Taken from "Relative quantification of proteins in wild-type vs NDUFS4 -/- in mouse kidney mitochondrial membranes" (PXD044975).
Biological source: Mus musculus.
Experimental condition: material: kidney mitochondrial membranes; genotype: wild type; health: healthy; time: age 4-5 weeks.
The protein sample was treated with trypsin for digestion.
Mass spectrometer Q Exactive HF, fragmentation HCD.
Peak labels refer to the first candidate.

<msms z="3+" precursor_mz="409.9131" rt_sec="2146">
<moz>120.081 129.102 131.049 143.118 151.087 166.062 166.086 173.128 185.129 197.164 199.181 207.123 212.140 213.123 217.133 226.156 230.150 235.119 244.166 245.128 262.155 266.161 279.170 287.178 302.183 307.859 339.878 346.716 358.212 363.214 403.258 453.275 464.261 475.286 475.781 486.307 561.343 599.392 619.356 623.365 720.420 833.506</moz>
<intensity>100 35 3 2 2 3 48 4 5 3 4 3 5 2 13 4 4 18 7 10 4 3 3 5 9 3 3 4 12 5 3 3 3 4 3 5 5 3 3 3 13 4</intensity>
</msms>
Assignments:
166.086 → y1
279.170 → y2
230.150 → b2
464.261 → b4
475.286 → b8^2
212.140 → b2-H2O
213.123 → b2-NH3
207.123 → internal PH-CO
217.133 → internal PF-CO
226.156 → internal KP
235.119 → internal PH
245.128 → internal PF
266.161 → internal HK
358.212 → internal PFL
363.214 → internal PHK
486.307 → internal KPFL
720.420 → internal PHKPFL
120.081 → immonium F
Putative peptide: KTPHKPFLLF, 0.75
Precursor neutral mass: 1226.717 Da